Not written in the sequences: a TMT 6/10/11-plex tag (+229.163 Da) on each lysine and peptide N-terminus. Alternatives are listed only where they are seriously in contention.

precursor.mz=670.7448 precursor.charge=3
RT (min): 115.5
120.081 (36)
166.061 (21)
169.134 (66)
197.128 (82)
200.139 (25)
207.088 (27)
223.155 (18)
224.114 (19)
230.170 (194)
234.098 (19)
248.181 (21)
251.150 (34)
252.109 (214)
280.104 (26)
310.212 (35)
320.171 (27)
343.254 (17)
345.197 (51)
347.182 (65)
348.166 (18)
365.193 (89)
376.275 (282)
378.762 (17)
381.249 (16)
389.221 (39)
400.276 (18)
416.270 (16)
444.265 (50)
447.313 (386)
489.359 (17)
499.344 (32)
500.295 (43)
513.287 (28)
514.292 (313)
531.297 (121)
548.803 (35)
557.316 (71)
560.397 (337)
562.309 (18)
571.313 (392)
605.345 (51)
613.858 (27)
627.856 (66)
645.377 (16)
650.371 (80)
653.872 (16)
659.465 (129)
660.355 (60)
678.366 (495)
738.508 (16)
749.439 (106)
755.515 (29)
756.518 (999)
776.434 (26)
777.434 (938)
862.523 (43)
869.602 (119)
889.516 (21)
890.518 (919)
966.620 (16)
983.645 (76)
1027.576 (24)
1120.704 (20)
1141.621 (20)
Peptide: DVSFVIHNLPVIAK
Conf.: 99%
Modifications: only the fixed ones | Calculated mass: 2009.2079 Da | Bonds covered: 13 of 13 | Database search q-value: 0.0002 | Protein: Inactive selenide, water dikinase-like protein (Sps1, O18373) | Organism: Drosophila melanogaster
Fragment matches: 120.081 = F immonium, 169.134 = internal-PV-CO, 197.128 = internal-PV, 223.155 = internal-IH-CO, 224.114 = internal-HN-CO, 230.170 = cleaved tag, 251.150 = internal-IH, 252.109 = internal-HN, 310.212 = internal-LPV, 345.197 = b_1, 365.193 = internal-IHN, 376.275 = y_1, 378.762 = y_5^2, 381.249 = internal-PVIA, 416.270 = a_2, 444.265 = b_2, 447.313 = y_2, 513.287 = b_3-H2O, 514.292 = b_7^2, 531.297 = b_3, 560.397 = y_3, 562.309 = b_8-H2O^2, 571.313 = b_8^2, 627.856 = b_9^2, 650.371 = a_4, 659.465 = y_4, 660.355 = b_4-H2O, 678.366 = b_4, 749.439 = a_5, 756.518 = y_5, 777.434 = b_5, 862.523 = a_6, 869.602 = y_6, 890.518 = b_6, 966.620 = y_7-NH3, 983.645 = y_7, 1027.576 = b_7, 1120.704 = y_8, 1141.621 = b_8

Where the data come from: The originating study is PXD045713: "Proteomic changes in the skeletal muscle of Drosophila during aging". Sample from Drosophila melanogaster. Conditions of this sample: run type: fraction series; strain: w1118; material: thorax (skeletal muscle), male; mixed conditions: age 1 week and 8 weeks; fraction: 13. Digestion protease: trypsin. The instrument was Orbitrap Fusion, and the fragmentation method was HCD.